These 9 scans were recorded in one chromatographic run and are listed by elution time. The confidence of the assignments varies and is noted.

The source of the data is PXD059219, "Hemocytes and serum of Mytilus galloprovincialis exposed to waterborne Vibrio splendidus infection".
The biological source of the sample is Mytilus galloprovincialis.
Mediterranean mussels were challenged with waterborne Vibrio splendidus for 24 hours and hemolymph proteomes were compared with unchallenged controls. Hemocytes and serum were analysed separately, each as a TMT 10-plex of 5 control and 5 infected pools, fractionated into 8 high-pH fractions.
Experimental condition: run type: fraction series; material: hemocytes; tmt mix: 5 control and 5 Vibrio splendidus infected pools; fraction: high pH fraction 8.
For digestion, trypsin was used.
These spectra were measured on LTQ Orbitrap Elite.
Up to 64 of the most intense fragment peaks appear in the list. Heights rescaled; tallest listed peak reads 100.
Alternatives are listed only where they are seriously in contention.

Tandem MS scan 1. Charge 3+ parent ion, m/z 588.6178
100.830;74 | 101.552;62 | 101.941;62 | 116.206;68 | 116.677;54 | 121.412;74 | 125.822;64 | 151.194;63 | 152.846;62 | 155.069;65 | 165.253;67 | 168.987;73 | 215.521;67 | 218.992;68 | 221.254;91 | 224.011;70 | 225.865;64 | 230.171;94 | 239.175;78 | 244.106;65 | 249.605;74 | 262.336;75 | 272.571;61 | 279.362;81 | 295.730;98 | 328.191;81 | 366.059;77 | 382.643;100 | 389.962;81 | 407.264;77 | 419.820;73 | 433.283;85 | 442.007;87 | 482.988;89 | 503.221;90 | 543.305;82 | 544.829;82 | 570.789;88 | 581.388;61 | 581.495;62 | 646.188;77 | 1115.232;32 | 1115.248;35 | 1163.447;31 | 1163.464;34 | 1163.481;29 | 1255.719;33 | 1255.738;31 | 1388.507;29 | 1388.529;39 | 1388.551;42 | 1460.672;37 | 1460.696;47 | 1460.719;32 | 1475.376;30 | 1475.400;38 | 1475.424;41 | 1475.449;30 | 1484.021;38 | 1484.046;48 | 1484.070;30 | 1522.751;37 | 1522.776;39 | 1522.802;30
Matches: no confident match

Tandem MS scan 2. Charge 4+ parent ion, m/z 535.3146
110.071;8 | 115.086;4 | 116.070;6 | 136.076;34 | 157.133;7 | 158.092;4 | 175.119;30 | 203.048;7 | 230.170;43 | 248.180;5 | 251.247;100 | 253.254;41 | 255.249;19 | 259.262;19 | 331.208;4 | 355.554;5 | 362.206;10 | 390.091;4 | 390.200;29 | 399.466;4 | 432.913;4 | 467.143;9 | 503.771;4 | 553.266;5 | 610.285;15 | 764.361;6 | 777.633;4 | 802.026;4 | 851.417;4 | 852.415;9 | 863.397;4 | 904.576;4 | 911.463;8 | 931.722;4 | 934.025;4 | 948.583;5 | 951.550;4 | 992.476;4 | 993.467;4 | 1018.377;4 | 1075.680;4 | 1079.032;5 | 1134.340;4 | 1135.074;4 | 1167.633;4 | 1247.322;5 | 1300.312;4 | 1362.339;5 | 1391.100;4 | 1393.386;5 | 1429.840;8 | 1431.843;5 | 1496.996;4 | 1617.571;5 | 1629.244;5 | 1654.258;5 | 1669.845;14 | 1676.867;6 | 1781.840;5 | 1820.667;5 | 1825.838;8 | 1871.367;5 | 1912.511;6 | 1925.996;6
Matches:
1) [+229.1629]-C[+57.0215]YGPGLDK[+229.1629]TK[+229.1629]GVR | highly likely
Assigned peaks: y1 = 175.119 | y3 = 331.208 | b1 = 390.200 | b2 = 553.266 | b3 = 610.285 | b5 = 764.361 | b7 = 992.476 | y1-NH3 = 158.092 | a1 = 362.206 | immonium Y = 136.076 | intact tag = 230.170

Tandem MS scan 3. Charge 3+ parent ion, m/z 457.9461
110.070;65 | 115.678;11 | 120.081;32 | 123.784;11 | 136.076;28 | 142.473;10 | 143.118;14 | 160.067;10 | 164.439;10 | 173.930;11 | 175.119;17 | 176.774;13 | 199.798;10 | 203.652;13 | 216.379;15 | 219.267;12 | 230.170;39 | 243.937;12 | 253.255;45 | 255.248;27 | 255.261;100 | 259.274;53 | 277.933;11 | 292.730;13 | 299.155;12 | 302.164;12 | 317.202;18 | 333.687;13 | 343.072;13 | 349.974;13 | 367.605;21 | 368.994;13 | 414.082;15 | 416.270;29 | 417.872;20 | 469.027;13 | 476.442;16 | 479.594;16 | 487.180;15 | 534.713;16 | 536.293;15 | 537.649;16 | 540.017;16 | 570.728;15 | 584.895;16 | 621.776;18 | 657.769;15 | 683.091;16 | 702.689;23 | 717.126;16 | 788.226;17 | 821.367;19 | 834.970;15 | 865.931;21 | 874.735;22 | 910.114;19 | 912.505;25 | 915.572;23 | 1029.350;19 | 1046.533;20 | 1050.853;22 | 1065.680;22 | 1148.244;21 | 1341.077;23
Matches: no confident match

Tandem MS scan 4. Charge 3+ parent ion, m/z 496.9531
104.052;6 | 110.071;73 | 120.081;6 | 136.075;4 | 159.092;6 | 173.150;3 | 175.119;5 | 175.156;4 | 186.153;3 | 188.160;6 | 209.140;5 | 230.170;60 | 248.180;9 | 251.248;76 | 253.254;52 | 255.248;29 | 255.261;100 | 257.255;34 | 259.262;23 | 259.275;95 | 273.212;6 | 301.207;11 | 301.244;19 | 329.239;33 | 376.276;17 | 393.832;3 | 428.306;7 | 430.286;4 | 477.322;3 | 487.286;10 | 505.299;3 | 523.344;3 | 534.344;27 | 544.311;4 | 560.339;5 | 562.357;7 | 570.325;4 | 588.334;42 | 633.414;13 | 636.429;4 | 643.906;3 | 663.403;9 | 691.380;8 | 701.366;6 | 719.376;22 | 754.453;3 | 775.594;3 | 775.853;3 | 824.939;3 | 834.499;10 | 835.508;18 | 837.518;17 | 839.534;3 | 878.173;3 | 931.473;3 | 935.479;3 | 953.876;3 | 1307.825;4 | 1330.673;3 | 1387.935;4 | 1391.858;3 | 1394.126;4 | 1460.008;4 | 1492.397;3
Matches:
1) [+229.1629]-AWTMHVGTK[+229.1629] | almost certain
Assigned peaks: y1 = 376.276 | y2 = 477.322 | y3 = 534.344 | y4 = 633.414 | b1 = 301.207 | b2 = 487.286 | b3 = 588.334 | b4 = 719.376 | b3-H2O = 570.325 | b4-H2O = 701.366 | a1 = 273.212 | a3 = 560.339 | a4 = 691.380 | immonium M = 104.052 | immonium H = 110.071 | immonium W = 159.092 | intact tag = 230.170

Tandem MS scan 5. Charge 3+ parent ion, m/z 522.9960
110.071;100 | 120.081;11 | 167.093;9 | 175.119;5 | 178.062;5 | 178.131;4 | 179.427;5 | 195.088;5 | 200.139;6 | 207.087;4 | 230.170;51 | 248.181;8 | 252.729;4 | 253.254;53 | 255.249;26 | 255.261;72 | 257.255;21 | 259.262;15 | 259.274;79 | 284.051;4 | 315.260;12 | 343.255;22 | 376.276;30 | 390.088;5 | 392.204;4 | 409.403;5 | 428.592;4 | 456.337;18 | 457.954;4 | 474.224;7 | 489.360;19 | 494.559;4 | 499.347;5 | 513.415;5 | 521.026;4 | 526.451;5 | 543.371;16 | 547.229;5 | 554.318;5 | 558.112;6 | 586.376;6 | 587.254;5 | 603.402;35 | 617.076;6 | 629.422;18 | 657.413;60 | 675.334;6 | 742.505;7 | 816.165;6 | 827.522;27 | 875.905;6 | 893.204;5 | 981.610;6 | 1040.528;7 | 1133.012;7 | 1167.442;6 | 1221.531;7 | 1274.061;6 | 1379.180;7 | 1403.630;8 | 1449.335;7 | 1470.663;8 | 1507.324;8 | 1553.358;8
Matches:
1) [+229.1629]-ILSNLGHNLK[+229.1629] | almost certain
Assigned peaks: y1 = 376.276 | y2 = 489.360 | y3 = 603.402 | b1 = 343.255 | b2 = 456.337 | b3 = 543.371 | b4 = 657.413 | b6 = 827.522 | y3-NH3 = 586.376 | a1 = 315.260 | a4 = 629.422 | immonium H = 110.071 | intact tag = 230.170

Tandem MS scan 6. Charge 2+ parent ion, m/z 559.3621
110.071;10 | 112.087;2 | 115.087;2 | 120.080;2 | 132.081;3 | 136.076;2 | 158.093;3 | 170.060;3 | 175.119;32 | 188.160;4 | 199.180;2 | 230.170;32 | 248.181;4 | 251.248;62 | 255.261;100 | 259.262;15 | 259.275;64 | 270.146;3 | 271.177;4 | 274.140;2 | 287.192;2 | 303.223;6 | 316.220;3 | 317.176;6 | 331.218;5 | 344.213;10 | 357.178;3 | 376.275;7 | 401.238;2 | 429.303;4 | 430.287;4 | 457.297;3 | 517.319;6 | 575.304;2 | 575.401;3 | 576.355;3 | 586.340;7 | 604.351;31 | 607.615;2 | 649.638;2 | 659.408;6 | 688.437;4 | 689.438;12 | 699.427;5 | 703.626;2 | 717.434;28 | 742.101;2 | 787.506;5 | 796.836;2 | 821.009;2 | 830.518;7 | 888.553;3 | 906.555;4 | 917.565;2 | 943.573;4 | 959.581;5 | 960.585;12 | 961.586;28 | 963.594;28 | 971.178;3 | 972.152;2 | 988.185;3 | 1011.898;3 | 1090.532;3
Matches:
1) [+229.1629]-TVSSLLIR | highly likely
Assigned peaks: y1 = 175.119 | y6 = 688.437 | y7 = 787.506 | b1 = 331.218 | b2 = 430.287 | b3 = 517.319 | b4 = 604.351 | b5 = 717.434 | b6 = 830.518 | y1-NH3 = 158.093 | y2-NH3 = 271.177 | b4-H2O = 586.340 | b5-H2O = 699.427 | a1 = 303.223 | a4 = 576.355 | a5 = 689.438 | internal VSS = 274.140 | internal SSLL = 401.238 | immonium R-NH3 = 112.087 | intact tag = 230.170

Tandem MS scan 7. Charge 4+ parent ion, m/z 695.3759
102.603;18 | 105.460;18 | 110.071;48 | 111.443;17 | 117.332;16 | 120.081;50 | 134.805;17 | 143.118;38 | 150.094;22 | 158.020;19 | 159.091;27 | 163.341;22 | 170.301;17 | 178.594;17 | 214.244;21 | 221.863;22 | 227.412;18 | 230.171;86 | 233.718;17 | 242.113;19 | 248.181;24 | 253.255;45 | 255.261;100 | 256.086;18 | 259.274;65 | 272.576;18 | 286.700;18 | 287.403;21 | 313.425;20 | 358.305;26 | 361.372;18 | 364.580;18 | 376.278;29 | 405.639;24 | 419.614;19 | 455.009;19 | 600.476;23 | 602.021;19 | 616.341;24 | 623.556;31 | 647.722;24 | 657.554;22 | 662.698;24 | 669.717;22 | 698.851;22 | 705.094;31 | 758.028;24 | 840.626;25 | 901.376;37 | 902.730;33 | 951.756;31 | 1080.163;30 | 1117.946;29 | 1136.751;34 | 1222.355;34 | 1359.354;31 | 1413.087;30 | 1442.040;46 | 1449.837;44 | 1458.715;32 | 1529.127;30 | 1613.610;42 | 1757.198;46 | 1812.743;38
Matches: no confident match

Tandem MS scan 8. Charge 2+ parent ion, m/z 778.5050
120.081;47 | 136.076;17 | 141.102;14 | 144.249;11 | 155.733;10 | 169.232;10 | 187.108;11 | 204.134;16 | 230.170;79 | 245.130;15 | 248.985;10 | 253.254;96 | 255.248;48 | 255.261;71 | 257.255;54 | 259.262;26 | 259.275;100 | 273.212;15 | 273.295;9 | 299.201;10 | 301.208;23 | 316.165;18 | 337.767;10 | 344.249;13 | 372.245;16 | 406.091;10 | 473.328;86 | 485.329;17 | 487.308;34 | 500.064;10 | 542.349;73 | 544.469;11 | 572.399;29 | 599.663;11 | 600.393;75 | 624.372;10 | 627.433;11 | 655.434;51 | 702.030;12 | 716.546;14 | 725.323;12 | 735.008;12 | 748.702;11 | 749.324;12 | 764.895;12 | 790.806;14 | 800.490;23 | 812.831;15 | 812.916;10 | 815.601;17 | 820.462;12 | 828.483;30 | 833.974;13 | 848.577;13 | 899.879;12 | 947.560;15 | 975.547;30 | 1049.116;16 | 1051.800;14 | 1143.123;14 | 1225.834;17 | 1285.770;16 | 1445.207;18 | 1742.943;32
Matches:
1) [+229.1629]-AALGLPFAIPK[+229.1629] | about even
Assigned peaks: y2 = 473.328 | b1 = 301.208 | b2 = 372.245 | b3 = 485.329 | b4 = 542.349 | b5 = 655.434 | a1 = 273.212 | a2 = 344.249 | internal PFA = 316.165 | immonium F = 120.081 | intact tag = 230.170

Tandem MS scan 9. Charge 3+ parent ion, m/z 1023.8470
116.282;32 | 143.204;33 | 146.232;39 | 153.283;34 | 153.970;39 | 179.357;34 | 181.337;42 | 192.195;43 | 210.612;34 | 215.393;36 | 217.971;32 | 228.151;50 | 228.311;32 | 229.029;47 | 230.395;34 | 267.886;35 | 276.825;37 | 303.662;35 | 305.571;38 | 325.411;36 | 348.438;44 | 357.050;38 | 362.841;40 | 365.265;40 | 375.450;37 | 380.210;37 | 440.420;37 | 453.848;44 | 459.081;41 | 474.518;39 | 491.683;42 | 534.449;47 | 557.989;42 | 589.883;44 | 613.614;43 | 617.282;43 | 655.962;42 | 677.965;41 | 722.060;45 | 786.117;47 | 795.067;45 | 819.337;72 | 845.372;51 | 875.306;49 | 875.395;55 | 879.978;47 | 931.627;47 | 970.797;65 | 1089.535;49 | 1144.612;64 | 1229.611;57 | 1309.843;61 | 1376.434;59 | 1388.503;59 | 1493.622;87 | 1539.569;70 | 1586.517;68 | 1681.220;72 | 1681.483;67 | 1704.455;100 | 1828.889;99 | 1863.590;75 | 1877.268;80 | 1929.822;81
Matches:
1) [+229.1629]-LTWEK[+42.0106]GTGPC[+57.0215]GHNC[+57.0215]SFSNLYIK[+229.1629] | about even
2) [+229.1629]-C[+57.0215]MC[+57.0215]RC[+57.0215]PTFSNRWHFLLGLNLTR selected as M+1 | less likely
Assigned peaks (best match): y13 = 1828.889 | b8 = 1144.612